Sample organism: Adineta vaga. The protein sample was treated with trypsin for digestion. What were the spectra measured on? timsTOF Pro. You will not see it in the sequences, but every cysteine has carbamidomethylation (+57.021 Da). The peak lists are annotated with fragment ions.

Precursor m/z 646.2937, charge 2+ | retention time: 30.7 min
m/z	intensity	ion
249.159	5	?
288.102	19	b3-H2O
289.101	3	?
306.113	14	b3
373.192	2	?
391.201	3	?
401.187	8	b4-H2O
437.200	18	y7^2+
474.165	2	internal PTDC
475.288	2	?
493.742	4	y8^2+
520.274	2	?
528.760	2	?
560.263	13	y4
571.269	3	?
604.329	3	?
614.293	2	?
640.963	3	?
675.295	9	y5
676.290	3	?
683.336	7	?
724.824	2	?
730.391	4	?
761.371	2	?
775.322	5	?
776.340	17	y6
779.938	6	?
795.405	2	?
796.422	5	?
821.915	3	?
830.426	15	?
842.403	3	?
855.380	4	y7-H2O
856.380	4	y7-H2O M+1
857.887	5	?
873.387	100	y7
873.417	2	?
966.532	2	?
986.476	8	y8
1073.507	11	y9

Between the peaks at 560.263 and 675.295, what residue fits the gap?
The spacing of 115.032 matches aspartate (D), whose residue mass is 115.027.

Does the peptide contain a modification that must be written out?
No, there is none to report.

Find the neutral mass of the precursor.
1290.573 Da, found by subtracting 1.00728 from the m/z and multiplying the difference by 2.

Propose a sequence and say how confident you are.
SMSLPTDCPQR (98%)

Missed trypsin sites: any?
No.

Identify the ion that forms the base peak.
At m/z 873.387: y7, corresponding to the last 7 residues (PTDCPQR), charge 1+.

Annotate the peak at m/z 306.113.
m/z 306.113 = b3; the first 3 residues (SMS), charge 1+.

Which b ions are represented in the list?
b3.